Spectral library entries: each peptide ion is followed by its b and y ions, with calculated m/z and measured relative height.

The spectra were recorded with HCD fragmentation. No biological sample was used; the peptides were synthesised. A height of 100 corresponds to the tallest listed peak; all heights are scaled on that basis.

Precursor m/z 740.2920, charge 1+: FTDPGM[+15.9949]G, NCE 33
    377.149;100 [y4]
    223.075;19 [y2]
    280.096;17 [y3]
    492.176;14 [y5]
    518.225;6 [b5]
    364.150;4 [b3]
    665.260;3 [b6]

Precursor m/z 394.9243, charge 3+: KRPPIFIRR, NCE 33
    449.785;100 [y7^2]
    175.119;60 [y1]
    401.258;40 [y6^2]
    285.203;16 [b2]
    591.373;15 [y4]
    592.393;14 [b5]
    444.304;11 [y3]
    504.827;11 [b8^2]
    296.190;8 [y4^2]
    801.509;8 [y6]
    240.158;7 [b4^2]
    739.461;6 [b6]
    331.220;5 [y2]
    222.656;4 [y3^2]
    296.700;4 [b5^2]
    370.234;3 [b6^2]
    704.457;3 [y5]
    191.632;2 [b3^2]
    352.732;2 [y5^2]

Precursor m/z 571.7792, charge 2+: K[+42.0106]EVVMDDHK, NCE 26
    843.403;100 [y7]
    300.155;76 [b2]
    744.334;69 [y6]
    399.224;55 [b3]
    645.266;44 [y5]
    284.172;33 [y2]
    972.445;22 [y8]
    498.292;19 [b4]
    514.226;14 [y4]
    859.387;11 [b7]
    147.113;7 [y1]
    996.445;5 [b8]
    498.726;4 [b8^2]
    629.333;4 [b5]
    422.205;2 [y7^2]

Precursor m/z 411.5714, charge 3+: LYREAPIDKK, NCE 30
    560.311;100 [y9^2]
    633.336;89 [b5]
    275.208;78 [y2]
    600.372;61 [y5]
    300.689;57 [y5^2]
    390.235;53 [y3]
    503.319;40 [y4]
    365.698;33 [b6^2]
    562.298;31 [b4]
    147.113;29 [y1]
    478.780;19 [y8^2]
    317.171;13 [b5^2]
    281.653;10 [b4^2]
    730.388;10 [b6]
    433.256;9 [b3]
    958.499;7 [b8]
    138.108;4 [y2^2]
    336.208;3 [y6^2]
    217.132;2 [b3^2]
    277.155;2 [b2]
    543.801;2 [b9^2]
    843.472;2 [b7]
    671.409;1 [y6]

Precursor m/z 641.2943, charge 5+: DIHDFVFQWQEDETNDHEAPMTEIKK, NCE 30
    727.341;100 [b6]
    628.273;65 [b5]
    481.204;34 [b4]
    846.475;34 [y7]
    1002.468;34 [b8]
    874.409;31 [b7]
    757.369;28 [y13^2]
    618.382;22 [y5]
    879.404;22 [y15^2]
    275.208;19 [y2]
    943.925;19 [y16^2]
    423.741;18 [y7^2]
    366.177;15 [b3]
    706.846;15 [y12^2]
    821.891;14 [y14^2]
    917.512;14 [y8]
    147.113;13 [y1]
    723.328;13 [b11^2]
    388.292;11 [y3]
    592.311;11 [y10^2]
    517.334;9 [y4]
    749.423;8 [y6]
    1046.555;8 [y9]
    309.695;6 [y5^2]
    649.824;6 [y11^2]
    1007.955;5 [y17^2]
    505.249;4 [y13^3]
    862.361;4 [b21^3]
    437.708;3 [b7^2]
    586.605;2 [y15^3]
    594.777;2 [b9^2]
    1183.614;2 [y10]
    1188.547;2 [b9]
    459.260;1 [y8^2]
    672.306;1 [y17^3]

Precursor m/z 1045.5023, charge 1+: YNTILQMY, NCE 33
    379.161;100 [b3]
    278.114;68 [b2]
    492.245;26 [b4]
    182.081;22 [y1]
    313.122;22 [y2]
    605.329;10 [b5]
    441.180;7 [y3]
    733.388;7 [b6]
    554.264;4 [y4]
    864.428;4 [b7]

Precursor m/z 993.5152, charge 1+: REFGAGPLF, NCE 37
    286.151;100 [b2]
    376.223;100 [y3]
    279.170;61 [y2]
    561.278;58 [b5]
    433.245;48 [y4]
    490.241;48 [b4]
    618.299;48 [b6]
    828.436;48 [b8]
    715.352;29 [b7]
    166.086;13 [y1]

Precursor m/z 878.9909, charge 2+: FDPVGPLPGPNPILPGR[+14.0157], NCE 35
    1031.600;100 [y10]
    516.303;44 [y10^2]
    666.430;34 [y6]
    343.209;30 [y3]
    1298.758;27 [y13]
    1241.736;21 [y12]
    934.547;14 [y9]
    877.525;13 [y8]
    456.293;9 [y4]
    360.155;8 [b3]
    439.266;8 [y8^2]
    726.382;6 [b7]
    189.135;5 [y1]
    747.943;5 [y15^2]
    1144.684;5 [y11]
    263.103;4 [b2]
    467.777;3 [y9^2]
    569.377;3 [y5]
    572.846;3 [y11^2]
    649.883;3 [y13^2]
    780.473;3 [y7]
    1397.826;3 [y14]
    613.298;2 [b6]
    246.156;1 [y2]
    459.224;1 [b4]
    621.372;1 [y12^2]
    1494.879;1 [y15]

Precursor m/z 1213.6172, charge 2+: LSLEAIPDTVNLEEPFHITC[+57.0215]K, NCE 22
    1799.863;100 [y15]
    514.287;62 [b5]
    627.371;50 [b6]
    900.435;50 [y15^2]
    902.455;12 [y7]

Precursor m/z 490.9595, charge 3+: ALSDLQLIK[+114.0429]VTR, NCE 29
    617.373;100 [y4]
    843.541;90 [y6]
    730.457;78 [y5]
    185.128;35 [b2]
    375.235;35 [y3]
    971.600;34 [y7]
    276.167;28 [y2]
    643.875;24 [y10^2]
    175.119;18 [y1]
    542.846;14 [y8^2]
    309.190;8 [y4^2]
    365.732;8 [y5^2]
    422.274;6 [y6^2]
    741.414;6 [b7]
    628.330;5 [b6]
    1084.684;5 [y8]
    486.303;4 [y7^2]
    500.271;4 [b5]

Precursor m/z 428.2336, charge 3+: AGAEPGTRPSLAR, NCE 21
    477.778;100 [y9^2]
    606.328;22 [y12^2]
    577.817;17 [y11^2]
    542.299;13 [y10^2]
    200.103;8 [b3]
    329.146;8 [b4]
    129.066;6 [b2]
    429.251;4 [y8^2]

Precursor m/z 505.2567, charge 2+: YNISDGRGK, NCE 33
    619.316;100 [y6]
    278.114;82 [b2]
    732.400;66 [y7]
    417.257;33 [y4]
    532.284;23 [y5]
    846.443;23 [y8]
    423.725;11 [y8^2]
    147.113;10 [y1]
    366.704;4 [y7^2]
    391.198;3 [b3]
    204.134;2 [y2]
    310.162;2 [y6^2]
    478.230;2 [b4]

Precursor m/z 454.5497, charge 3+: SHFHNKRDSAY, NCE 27
    569.275;100 [y9^2]
    590.784;100 [b10^2]
    182.081;67 [y1]
    225.098;58 [b2]
    495.741;19 [y8^2]
    372.167;15 [b3]
    555.265;12 [b9^2]
    427.212;10 [y7^2]
    853.416;10 [y7]
    511.749;9 [b8^2]
    637.805;8 [y10^2]
    739.373;7 [y6]
    454.236;6 [b7^2]
    509.226;6 [b4]
    611.278;6 [y5]
    253.118;5 [y2]
    255.116;4 [b4^2]
    312.138;3 [b5^2]
    370.190;2 [y6^2]
    376.185;2 [b6^2]
    623.268;2 [b5]

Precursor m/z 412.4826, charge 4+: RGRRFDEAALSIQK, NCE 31
    263.481;100 [b6^3]
    530.276;67 [b9^2]
    420.558;48 [b11^3]
    353.853;37 [b9^3]
    586.818;32 [b10^2]
    147.113;30 [y1]
    306.495;27 [b7^3]
    475.287;26 [y4]
    394.717;24 [b6^2]
    330.174;23 [b8^3]
    630.334;23 [b11^2]
    391.548;20 [b10^3]
    494.757;18 [b8^2]
    275.171;13 [y2]
    458.253;10 [b12^3]
    388.255;7 [y3]
    459.239;7 [b7^2]
    588.372;7 [y5]
    686.876;7 [b12^2]
    263.670;4 [b4^2]
    859.488;4 [y8]
    659.409;2 [y6]
    176.116;1 [b4^3]
    294.689;1 [y5^2]